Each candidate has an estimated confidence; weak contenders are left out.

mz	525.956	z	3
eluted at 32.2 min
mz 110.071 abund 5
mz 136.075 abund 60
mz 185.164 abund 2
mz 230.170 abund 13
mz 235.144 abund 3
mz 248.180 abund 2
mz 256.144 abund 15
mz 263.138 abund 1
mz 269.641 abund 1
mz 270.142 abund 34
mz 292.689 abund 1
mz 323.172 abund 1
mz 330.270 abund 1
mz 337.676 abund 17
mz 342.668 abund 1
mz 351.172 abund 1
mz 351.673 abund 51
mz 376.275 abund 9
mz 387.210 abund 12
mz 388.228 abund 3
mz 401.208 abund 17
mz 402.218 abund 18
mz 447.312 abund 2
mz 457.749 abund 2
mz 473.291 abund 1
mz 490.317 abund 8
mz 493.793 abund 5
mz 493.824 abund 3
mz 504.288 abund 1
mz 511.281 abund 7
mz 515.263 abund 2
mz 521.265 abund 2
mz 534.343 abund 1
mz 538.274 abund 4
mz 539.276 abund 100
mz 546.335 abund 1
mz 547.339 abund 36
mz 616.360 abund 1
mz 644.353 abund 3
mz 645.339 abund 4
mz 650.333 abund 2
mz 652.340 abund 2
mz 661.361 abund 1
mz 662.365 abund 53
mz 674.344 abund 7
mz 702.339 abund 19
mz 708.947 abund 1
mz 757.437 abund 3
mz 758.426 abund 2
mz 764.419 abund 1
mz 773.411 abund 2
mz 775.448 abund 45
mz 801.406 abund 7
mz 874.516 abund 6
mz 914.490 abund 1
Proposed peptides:
#1 (+229.16)-GDHYVLN(+0.98)GNK(+229.16) (prob. 0.99)
Modified residues: a TMT 6/10/11-plex tag on the N-terminus, deamidation on N7 and a TMT 6/10/11-plex tag on K10
Organism: Felis catus
Precursor neutral mass: 1574.846 Da
Peak labels: y1 376.275, y2 490.317, y3 547.339, y4 662.365, y5 775.448, y5^2+ 388.228, y6 874.516, y9^2+ 645.339, b2 402.218, b3 539.276, b3^2+ 270.142, b4 702.339, b4^2+ 351.673, b5 801.406, b5^2+ 401.208, b6 914.490, b6^2+ 457.749, b7^2+ 515.263, y2-NH3 473.291, y4-H2O 644.353, y4-NH3^2+ 323.172, y5-NH3 758.426, b3-H2O 521.265, b4-H2O^2+ 342.668, a3 511.281, a4 674.344, a5 773.411, int. YV-CO 235.144, int. YV 263.138, Imm-H 110.071, Imm-Y 136.075, whole tag 230.170

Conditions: Sample source (organism): Felis catus. Recorded for this sample: material: kidney cortex. For digestion, trypsin was used. Run on Orbitrap Fusion Lumos.